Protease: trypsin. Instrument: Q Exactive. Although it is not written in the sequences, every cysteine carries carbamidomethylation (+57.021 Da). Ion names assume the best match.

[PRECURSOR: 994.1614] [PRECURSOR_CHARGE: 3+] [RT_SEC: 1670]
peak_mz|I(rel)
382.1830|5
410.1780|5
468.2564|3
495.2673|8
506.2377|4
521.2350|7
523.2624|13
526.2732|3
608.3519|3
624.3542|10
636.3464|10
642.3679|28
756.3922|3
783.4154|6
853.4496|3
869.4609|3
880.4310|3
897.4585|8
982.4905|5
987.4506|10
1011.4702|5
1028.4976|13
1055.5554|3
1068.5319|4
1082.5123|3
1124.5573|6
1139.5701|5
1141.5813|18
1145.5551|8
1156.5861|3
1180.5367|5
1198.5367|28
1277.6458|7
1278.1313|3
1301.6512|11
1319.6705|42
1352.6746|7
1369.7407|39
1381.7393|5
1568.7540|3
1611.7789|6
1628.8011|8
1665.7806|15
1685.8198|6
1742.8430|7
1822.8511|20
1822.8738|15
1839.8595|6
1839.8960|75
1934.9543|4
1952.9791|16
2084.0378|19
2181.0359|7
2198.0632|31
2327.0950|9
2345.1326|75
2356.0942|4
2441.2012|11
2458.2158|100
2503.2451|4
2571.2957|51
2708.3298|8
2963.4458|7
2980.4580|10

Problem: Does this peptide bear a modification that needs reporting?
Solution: No modifications to list.

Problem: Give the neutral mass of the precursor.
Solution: 2979.462 Da, obtained as 3 × (m/z − 1.00728).

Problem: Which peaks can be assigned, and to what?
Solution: y22 = 2458.2158, y17 = 1839.8960, y21 = 2345.1326, y23 = 2571.2957, y11 = 1319.6705, y20 = 2198.0632, y5 = 642.3679, y19 = 2084.0378, b10 = 1141.5813, y18 = 1952.9791, y17-NH3 = 1822.8738, b9 = 1028.4976, b5 = 523.2624, y22-NH3 = 2441.2012, y11-H2O = 1301.6512, y5-H2O = 624.3542, b6 = 636.3464, p = 2980.4580, b8 = 897.4585, y14 = 1628.8011, a5 = 495.2673, y16 = 1742.8430, int PGGPPD = 521.2350, b13 = 1352.6746, y20-NH3 = 2181.0359, b12-H2O = 1277.6458, y14-NH3 = 1611.7789, b7 = 783.4154, y15 = 1685.8198, b10-NH3 = 1124.5573, b4 = 410.1780, a4 = 382.1830, y10-NH3 = 1139.5701, b9-NH3 = 1011.4702, y18-H2O = 1934.9543, b5-NH3 = 506.2377, y4-NH3 = 526.2732, a8 = 869.4609, a6 = 608.3519, y7-NH3 = 853.4496, int DVPR = 468.2564, b8-NH3 = 880.4310

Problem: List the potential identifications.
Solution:
- GTNHLLFNMLPGGPPDYNTALDVPRDR (99%)